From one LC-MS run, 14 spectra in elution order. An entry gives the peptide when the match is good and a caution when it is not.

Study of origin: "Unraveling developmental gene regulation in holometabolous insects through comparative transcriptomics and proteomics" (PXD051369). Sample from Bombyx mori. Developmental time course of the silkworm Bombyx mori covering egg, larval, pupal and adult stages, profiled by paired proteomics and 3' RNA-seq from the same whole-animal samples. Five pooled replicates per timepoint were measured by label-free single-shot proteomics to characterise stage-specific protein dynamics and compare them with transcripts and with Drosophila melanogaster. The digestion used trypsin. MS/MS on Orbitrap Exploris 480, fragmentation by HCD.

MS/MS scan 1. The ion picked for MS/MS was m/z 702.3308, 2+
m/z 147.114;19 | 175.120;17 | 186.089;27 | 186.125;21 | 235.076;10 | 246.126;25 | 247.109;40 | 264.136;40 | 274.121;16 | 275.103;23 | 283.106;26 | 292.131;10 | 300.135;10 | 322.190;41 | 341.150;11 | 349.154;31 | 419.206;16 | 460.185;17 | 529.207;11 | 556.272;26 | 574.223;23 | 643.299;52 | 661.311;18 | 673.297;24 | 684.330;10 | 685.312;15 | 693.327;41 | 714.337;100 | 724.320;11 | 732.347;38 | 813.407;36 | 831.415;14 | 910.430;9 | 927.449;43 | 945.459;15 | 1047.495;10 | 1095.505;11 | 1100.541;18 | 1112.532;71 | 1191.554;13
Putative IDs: no confident match
Neutral mass: 1402.647 Da

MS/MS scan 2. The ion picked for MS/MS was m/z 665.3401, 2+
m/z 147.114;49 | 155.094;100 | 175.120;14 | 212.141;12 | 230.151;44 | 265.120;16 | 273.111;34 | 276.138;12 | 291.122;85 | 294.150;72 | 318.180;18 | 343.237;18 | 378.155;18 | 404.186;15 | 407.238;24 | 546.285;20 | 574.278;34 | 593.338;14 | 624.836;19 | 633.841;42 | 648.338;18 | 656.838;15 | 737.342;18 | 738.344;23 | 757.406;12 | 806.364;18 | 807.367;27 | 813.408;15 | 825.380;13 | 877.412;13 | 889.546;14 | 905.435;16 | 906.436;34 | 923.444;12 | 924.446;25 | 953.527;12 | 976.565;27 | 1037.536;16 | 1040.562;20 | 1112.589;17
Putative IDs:
  HH[Oxidation]SPVYSVIM[Oxidation]K | 0.45
  H[Oxidation]HSPVYSVIM[Oxidation]K | 0.30
Neutral mass: 1328.666 Da
Fragment assignments, taking the likeliest candidate: y1 at 147.114 | y2-CH4SO at 230.151 | b2-H2O at 273.111 | y2-H2O at 276.138 | b2 at 291.122 | y2 at 294.150 | y3-CH4SO at 343.237 | b3 at 378.155 | y3 at 407.238 | a5 at 546.285 | b5 at 574.278 | y5 at 593.338 | b6 at 737.342 | b7-H2O at 806.364 | b8-H2O at 905.435 | b8 at 923.444

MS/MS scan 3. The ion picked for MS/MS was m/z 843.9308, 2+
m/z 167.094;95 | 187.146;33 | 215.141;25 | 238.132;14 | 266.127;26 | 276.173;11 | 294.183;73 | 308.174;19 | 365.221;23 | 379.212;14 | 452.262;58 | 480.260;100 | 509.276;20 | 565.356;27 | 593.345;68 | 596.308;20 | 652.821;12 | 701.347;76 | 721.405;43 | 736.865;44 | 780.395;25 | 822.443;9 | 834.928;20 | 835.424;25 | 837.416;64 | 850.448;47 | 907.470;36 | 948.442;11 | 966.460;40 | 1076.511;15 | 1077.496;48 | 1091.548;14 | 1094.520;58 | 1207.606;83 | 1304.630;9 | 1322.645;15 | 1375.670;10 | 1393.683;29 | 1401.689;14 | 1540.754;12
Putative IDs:
  TLAH[Carbamidomethyl]LQEGPSSGSAFK | 0.90
Mass error: +5.8 ppm | Backbone bonds with an ion: 12 of 15 | Neutral mass: 1685.847 Da
Fragment assignments: a2 at 187.146 | b2 at 215.141 | internal AH[Carbamidomethyl]-CO at 238.132 | internal AH[Carbamidomethyl] at 266.127 | y2-H2O at 276.173 | y2 at 294.183 | internal H[Carbamidomethyl]L at 308.174 | y3 at 365.221 | internal LAH[Carbamidomethyl] at 379.212 | a4 at 452.262 | b4 at 480.260 | y5 at 509.276 | b5 at 593.345 | y6 at 596.308 | b13-H2O 2+ at 652.821 | y13 2+ at 701.347 | b6 at 721.405 | y14 2+ at 736.865 | y8 at 780.395 | prec-H2O 2+ at 834.928 | prec-NH3 2+ at 835.424 | y9 at 837.416 | b7 at 850.448 | b8 at 907.470 | y10-H2O at 948.442 | y10 at 966.460 | y11-H2O at 1076.511 | y11-NH3 at 1077.496 | b10 at 1091.548 | y11 at 1094.520 | y12 at 1207.606 | b13-H2O at 1304.630 | b13 at 1322.645 | b14-H2O at 1375.670 | b14 at 1393.683 | y13 at 1401.689 | b15 at 1540.754

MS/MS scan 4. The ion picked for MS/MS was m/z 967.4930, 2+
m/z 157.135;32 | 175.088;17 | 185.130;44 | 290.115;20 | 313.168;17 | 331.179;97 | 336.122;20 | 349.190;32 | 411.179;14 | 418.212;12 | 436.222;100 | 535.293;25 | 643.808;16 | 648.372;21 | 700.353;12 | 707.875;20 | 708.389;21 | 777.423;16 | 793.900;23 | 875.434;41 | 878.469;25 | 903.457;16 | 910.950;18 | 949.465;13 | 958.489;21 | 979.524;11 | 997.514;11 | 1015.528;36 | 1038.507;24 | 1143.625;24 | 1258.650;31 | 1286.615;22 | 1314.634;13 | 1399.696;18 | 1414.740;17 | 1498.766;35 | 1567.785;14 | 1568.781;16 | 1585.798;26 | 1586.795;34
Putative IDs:
  IAYGDGVDKHTELVSW[Oxidation]K | 0.75
Neutral mass: 1932.971 Da
Fragment assignments: a2 at 157.135 | b2 at 185.130 | internal SW[Oxidation] at 290.115 | y2-H2O at 331.179 | internal YGD at 336.122 | y2 at 349.190 | y3-H2O at 418.212 | y3 at 436.222 | y4 at 535.293 | b12 2+ at 643.808 | y5 at 648.372 | b13 2+ at 700.353 | y12 2+ at 707.875 | y6 at 777.423 | y14 2+ at 793.900 | y15 2+ at 875.434 | y7 at 878.469 | y16 2+ at 910.950 | prec-H2O 2+ at 958.489 | y8-H2O at 997.514 | y8 at 1015.528 | b10-H2O at 1038.507 | y9 at 1143.625 | y10 at 1258.650 | b12 at 1286.615 | b13 at 1399.696 | y12 at 1414.740 | b14 at 1498.766 | b15-H2O at 1567.785 | b15-NH3 at 1568.781 | b15 at 1585.798 | y14 at 1586.795

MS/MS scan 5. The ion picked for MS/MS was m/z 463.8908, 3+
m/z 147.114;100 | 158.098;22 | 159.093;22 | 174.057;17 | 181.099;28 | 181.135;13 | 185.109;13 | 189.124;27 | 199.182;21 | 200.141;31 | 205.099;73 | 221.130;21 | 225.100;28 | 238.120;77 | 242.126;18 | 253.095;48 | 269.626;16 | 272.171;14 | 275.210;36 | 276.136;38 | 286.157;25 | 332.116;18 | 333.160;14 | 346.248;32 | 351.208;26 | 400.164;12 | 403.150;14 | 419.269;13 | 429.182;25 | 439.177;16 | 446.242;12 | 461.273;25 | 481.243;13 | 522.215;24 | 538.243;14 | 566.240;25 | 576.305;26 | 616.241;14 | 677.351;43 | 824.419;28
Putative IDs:
  [Delta:H(2)C(2)]-TWDHFTDDAKK | 0.90
Mass error: +10.4 ppm | Backbone bonds with an ion: 8 of 10 | Neutral mass: 1388.651 Da
Fragment assignments: y1 at 147.114 | imm(W) at 159.093 | y2 at 275.210 | a2 at 286.157 | y3 at 346.248 | internal DHF at 400.164 | internal TDDA at 403.150 | b3 at 429.182 | internal WDH at 439.177 | y4 at 461.273 | y8 2+ at 481.243 | a4 at 538.243 | b4 at 566.240 | y5 at 576.305 | y6 at 677.351 | y7 at 824.419

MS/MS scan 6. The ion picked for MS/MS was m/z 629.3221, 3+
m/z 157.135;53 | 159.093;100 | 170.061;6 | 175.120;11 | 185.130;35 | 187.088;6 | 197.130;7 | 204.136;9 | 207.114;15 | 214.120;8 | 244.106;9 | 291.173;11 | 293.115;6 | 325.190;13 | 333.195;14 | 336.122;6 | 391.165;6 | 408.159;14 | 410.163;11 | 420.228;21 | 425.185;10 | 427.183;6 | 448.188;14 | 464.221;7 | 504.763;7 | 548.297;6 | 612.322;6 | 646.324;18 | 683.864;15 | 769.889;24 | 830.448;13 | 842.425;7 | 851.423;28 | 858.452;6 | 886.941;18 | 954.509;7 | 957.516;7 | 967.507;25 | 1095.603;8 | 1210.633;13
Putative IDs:
  IAYGDGVDKHTD[Dehydrated]LVSWK | 0.50
  IAYGDGVDKHT[Dehydrated]DLVSWK | 0.35
Neutral mass: 1884.944 Da
Fragment assignments, taking the likeliest candidate: a2 at 157.135 | imm(W) at 159.093 | b2 at 185.130 | y2 at 333.195 | internal YGD at 336.122 | y3 at 420.228 | y12 2+ at 683.864 | y14 2+ at 769.889 | y7 at 830.448 | y15-H2O 2+ at 842.425 | y15 2+ at 851.423 | y16 2+ at 886.941 | y8 at 967.507 | y9 at 1095.603 | y10 at 1210.633

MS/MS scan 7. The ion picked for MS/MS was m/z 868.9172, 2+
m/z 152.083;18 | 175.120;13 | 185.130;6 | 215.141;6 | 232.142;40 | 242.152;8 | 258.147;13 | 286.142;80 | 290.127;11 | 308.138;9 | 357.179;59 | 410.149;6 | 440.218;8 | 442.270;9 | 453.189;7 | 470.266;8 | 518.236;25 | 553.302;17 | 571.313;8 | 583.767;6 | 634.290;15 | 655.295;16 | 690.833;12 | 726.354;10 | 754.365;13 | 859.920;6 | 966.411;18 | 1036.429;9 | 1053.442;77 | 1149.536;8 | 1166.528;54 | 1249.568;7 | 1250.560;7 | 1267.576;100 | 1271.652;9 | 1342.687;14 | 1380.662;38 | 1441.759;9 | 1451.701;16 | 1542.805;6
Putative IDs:
  DGLALTLSN[Ammonia-loss]DVHGNDGR | 0.75
Neutral mass: 1735.820 Da
Fragment assignments: y1 at 175.120 | internal LA at 185.130 | internal LT at 215.141 | y2 at 232.142 | internal GLA at 242.152 | a3 at 258.147 | b3 at 286.142 | b4 at 357.179 | a5 at 442.270 | b5 at 470.266 | y5 at 518.236 | b6-H2O at 553.302 | b6 at 571.313 | y11 2+ at 583.767 | y12 2+ at 634.290 | y6 at 655.295 | y13 2+ at 690.833 | y14 2+ at 726.354 | y7 at 754.365 | prec-H2O 2+ at 859.920 | y9 at 966.411 | y10 at 1053.442 | y11 at 1166.528 | y12-H2O at 1249.568 | y12-NH3 at 1250.560 | y12 at 1267.576 | y13 at 1380.662 | y14 at 1451.701

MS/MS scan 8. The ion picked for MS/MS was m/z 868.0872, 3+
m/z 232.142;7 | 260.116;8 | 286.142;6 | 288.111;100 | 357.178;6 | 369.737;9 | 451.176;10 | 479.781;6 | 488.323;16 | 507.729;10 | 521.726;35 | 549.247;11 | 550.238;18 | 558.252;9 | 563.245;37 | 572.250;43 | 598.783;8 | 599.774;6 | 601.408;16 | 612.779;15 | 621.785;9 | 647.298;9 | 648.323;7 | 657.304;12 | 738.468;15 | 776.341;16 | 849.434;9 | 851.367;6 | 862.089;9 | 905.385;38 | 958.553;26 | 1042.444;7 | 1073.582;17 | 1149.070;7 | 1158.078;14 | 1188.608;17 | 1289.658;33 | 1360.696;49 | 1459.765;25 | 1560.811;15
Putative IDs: not identified
Neutral mass: 2601.240 Da

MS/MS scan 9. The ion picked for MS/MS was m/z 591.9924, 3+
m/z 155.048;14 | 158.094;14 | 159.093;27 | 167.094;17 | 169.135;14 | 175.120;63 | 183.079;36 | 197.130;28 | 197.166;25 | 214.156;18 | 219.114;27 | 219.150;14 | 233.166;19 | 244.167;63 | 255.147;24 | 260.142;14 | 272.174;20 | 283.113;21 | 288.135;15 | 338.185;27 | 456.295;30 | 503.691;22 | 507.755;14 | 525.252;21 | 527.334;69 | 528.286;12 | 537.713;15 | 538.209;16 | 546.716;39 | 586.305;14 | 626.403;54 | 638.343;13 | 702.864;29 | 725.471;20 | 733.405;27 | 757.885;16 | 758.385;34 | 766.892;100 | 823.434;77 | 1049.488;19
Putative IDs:
  KIQEEEAAQVVAALPR with a sodium ion in place of a proton (+21.982 Da) (unlocalised) | 0.90
Neutral mass: 1772.955 Da
Fragment assignments: y1-NH3 at 158.094 | y1 at 175.120 | y2-NH3 at 255.147 | y2 at 272.174 | y4 at 456.295 | b9 2+ at 525.252 | y5 at 527.334 | y6 at 626.403 | y12 2+ at 638.343 | y13 2+ at 702.864 | y7 at 725.471 | y14-H2O 2+ at 757.885 | y14-NH3 2+ at 758.385 | y14 2+ at 766.892 | y15 2+ at 823.434 | b9 at 1049.488

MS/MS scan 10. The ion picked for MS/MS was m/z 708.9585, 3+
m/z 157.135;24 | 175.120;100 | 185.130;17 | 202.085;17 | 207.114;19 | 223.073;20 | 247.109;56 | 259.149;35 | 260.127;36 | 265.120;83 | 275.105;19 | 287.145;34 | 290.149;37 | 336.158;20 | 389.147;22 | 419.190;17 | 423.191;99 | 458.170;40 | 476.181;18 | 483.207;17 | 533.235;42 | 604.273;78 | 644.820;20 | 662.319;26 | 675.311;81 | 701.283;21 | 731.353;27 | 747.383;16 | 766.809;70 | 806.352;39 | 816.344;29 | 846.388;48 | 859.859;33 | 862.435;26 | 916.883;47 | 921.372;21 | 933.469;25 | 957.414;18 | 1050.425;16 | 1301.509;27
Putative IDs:
  EYNSVMTLDEDMAANEDR with a sodium ion in place of a proton (+21.982 Da) (unlocalised) | 0.90
Neutral mass: 2123.854 Da
Fragment assignments: y1 at 175.120 | internal NS at 202.085 | a2 at 265.120 | b2-H2O at 275.105 | y2 at 290.149 | b3-H2O at 389.147 | y3 at 419.190 | b4-H2O at 476.181 | y4 at 533.235 | y5 at 604.273 | y6 at 675.311 | y12 2+ at 701.283 | y13 2+ at 766.809 | y7 at 806.352 | y14 2+ at 816.344 | y15 2+ at 859.859 | y16 2+ at 916.883 | y9 at 1050.425 | b11-H2O at 1301.509

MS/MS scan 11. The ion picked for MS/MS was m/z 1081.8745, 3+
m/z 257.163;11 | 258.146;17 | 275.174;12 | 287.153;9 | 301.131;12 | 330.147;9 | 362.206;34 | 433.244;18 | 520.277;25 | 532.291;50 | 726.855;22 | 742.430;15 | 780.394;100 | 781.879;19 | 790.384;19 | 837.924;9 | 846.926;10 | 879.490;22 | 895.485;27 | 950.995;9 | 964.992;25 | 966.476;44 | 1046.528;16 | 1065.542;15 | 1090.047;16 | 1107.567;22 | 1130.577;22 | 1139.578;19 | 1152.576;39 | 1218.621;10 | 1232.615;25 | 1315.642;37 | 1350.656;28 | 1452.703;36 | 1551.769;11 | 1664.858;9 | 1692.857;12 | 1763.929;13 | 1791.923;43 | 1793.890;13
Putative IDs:
  FRVEPLH[Oxidation]PDQDQTLVHYSVWPYSASQK | 0.50
  FRVEPLHP[Oxidation]DQDQTLVHYSVWPYSASQK | 0.25
Neutral mass: 3242.602 Da
Fragment assignments, taking the likeliest candidate: y2-H2O at 257.163 | y2-NH3 at 258.146 | y2 at 275.174 | b2-NH3 at 287.153 | internal HY at 301.131 | y3 at 362.206 | y4 at 433.244 | y5 at 520.277 | b4 at 532.291 | y12 2+ at 726.855 | b6 at 742.430 | y7 at 780.394 | b13-NH3 2+ at 781.879 | b13 2+ at 790.384 | b14-H2O 2+ at 837.924 | b14 2+ at 846.926 | b7 at 895.485 | b16 2+ at 964.992 | y8 at 966.476 | b17 2+ at 1046.528 | y9 at 1065.542 | b18 2+ at 1090.047 | b9 at 1107.567 | b19-H2O 2+ at 1130.577 | b19 2+ at 1139.578 | y10 at 1152.576 | b20 2+ at 1232.615 | y11 at 1315.642 | b11 at 1350.656 | y12 at 1452.703 | y13 at 1551.769 | y14 at 1664.858 | b14 at 1692.857 | a15 at 1763.929 | b15 at 1791.923

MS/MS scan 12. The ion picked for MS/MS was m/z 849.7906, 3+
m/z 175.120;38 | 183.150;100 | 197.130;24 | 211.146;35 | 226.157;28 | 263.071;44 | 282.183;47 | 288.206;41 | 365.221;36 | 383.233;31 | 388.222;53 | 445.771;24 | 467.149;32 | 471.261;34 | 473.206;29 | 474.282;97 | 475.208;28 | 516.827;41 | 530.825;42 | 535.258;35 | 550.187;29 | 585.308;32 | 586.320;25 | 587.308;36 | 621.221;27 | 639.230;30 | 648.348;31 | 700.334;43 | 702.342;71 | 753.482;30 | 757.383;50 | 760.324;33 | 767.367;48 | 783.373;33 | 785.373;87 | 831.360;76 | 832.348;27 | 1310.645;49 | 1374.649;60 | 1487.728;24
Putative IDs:
  KPVALLMHGLLGSADD[Dehydrated]WLLM[Oxidation]GPSK | 0.15
  KPVALLMHGLLGSAD[Dehydrated]DWLLM[Oxidation]GPSK | 0.15
  KPVALLMHGLLGS[Dehydrated]ADDWLLM[Oxidation]GPSK | 0.10
Neutral mass: 2546.350 Da
Fragment assignments, taking the likeliest candidate: b2 at 226.157 | y4 at 388.222 | b8 2+ at 445.771 | y5-CH4SO at 471.261 | b9 2+ at 474.282 | b10 2+ at 530.825 | y5 at 535.258 | y6 at 648.348 | b7 at 753.482 | y13-CH4SO at 1310.645 | y13 at 1374.649 | y14 at 1487.728

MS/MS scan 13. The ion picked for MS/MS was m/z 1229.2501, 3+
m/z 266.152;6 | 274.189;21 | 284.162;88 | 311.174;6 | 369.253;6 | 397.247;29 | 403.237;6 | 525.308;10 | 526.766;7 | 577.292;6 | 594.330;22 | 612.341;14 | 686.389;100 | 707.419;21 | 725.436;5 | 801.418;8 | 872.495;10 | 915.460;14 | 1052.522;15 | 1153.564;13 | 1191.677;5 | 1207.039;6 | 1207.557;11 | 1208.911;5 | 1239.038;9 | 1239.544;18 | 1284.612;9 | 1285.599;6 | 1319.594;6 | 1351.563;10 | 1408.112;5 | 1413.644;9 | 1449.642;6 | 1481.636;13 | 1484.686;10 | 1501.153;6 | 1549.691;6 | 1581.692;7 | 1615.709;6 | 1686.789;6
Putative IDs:
  [Acetyl]-VAAIQSIFISHPTGEM[Oxidation]MQAMAEMTHNDPSVEVR | 0.45
  [Acetyl]-VAAIQSIFISHPTGEMM[Oxidation]QAMAEMTHNDPSVEVR | 0.40
Neutral mass: 3684.728 Da
Fragment assignments, taking the likeliest candidate: b3-H2O at 266.152 | y2 at 274.189 | b3 at 284.162 | a4 at 369.253 | b4 at 397.247 | y3 at 403.237 | b5 at 525.308 | y9 2+ at 526.766 | y10 2+ at 577.292 | b6-H2O at 594.330 | b6 at 612.341 | y6 at 686.389 | b7-H2O at 707.419 | y7 at 801.418 | b8 at 872.495 | y8 at 915.460 | y9 at 1052.522 | y10 at 1153.564 | y22-CH4SO 2+ at 1207.039 | y22 2+ at 1239.038 | y22 2+ 13C at 1239.544 | y11 at 1284.612 | y12 at 1413.644 | y13 at 1484.686

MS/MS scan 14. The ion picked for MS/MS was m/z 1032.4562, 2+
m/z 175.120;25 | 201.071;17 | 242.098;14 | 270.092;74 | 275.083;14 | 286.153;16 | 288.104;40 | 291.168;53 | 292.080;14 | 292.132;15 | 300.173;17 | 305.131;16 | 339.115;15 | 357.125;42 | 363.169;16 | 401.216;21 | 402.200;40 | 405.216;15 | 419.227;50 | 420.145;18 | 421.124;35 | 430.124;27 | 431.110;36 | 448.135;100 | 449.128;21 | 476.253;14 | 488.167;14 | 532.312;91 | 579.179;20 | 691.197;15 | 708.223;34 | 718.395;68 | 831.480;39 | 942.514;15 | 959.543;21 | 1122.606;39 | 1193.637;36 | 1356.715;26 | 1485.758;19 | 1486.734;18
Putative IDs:
  [Acetyl]-MNC[Carbamidomethyl]MEYAYQLWLQGSK | 0.70
Neutral mass: 2062.898 Da
Fragment assignments: b2-H2O at 270.092 | internal NC[Carbamidomethyl] at 275.083 | b2 at 288.104 | y3 at 291.168 | internal C[Carbamidomethyl]M at 292.080 | internal YQ at 292.132 | internal LW at 300.173 | internal AYQ at 363.169 | y4-H2O at 401.216 | y4-NH3 at 402.200 | internal YQL at 405.216 | y4 at 419.227 | a3 at 420.145 | internal C[Carbamidomethyl]ME at 421.124 | b3-H2O at 430.124 | b3-NH3 at 431.110 | b3 at 448.135 | internal AYQL at 476.253 | y5 at 532.312 | b4 at 579.179 | b5-NH3 at 691.197 | b5 at 708.223 | y6 at 718.395 | y7 at 831.480 | y8-NH3 at 942.514 | y8 at 959.543 | y9 at 1122.606 | y10 at 1193.637 | y11 at 1356.715 | y12 at 1485.758